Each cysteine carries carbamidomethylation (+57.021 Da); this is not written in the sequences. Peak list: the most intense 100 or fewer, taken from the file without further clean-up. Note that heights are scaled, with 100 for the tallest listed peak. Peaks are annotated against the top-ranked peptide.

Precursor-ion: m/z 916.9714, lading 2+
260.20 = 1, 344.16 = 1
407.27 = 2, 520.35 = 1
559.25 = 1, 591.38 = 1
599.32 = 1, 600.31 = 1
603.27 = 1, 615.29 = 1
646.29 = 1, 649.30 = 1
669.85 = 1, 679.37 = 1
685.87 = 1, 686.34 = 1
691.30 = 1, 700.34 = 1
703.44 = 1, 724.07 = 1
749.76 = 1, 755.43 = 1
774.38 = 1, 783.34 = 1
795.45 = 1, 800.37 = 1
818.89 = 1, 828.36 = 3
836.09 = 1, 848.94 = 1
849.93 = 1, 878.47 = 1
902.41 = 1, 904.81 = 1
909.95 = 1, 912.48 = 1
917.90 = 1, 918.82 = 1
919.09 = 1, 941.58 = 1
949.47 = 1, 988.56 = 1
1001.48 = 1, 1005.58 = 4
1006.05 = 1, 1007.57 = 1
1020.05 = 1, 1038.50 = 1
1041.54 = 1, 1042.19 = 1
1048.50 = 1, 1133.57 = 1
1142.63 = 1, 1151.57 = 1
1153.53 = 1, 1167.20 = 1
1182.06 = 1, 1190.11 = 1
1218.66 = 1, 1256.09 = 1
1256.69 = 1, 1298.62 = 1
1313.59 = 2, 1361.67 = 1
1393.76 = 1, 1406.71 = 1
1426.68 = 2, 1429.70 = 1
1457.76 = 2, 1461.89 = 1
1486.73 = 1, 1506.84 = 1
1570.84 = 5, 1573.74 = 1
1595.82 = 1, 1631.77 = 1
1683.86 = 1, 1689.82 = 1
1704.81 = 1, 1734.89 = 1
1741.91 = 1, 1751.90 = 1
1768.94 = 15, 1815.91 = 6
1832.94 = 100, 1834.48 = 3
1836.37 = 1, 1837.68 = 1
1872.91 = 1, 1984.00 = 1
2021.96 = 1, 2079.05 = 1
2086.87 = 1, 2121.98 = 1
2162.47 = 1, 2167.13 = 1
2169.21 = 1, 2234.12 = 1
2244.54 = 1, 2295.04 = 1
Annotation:
260.20  y2
407.27  y3
520.35  y4
559.25  b5-H2O
591.38  y5
685.87  y12^2+
691.30  b6
795.45  y7
800.37  a7
828.36  b7
941.58  y9-CH4SO
988.56  y9-NH3
1005.58  y9
1038.50  b9
1142.63  y10
1256.69  y11
1313.59  b12
1393.76  y13-CH4SO
1426.68  b13
1457.76  y13
1506.84  y14-CH4SO
1570.84  y14
1573.74  b14
1832.94  prec
Proposed peptide: FDLSNNHPLGM(+15.99)AIFLK
How sure: probable
Modifications: oxidation on M11
Elemental formula: C84H129N21O23S
Calculated monoisotopic mass: 1831.9291 Da
Matched intensity: 71%
Organism: Mus musculus

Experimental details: Source organism: Mus musculus. Experimental condition: treatment: proximity-dependent biotinylation of Lima1 interactors; extract: anti-biotin antibody enrichment of biotinylated peptides. Enzyme: trypsin. MS instrument: timsTOF Pro. These are deconvoluted peaks, so an ion of higher charge, the precursor included, can appear at its 1+ m/z.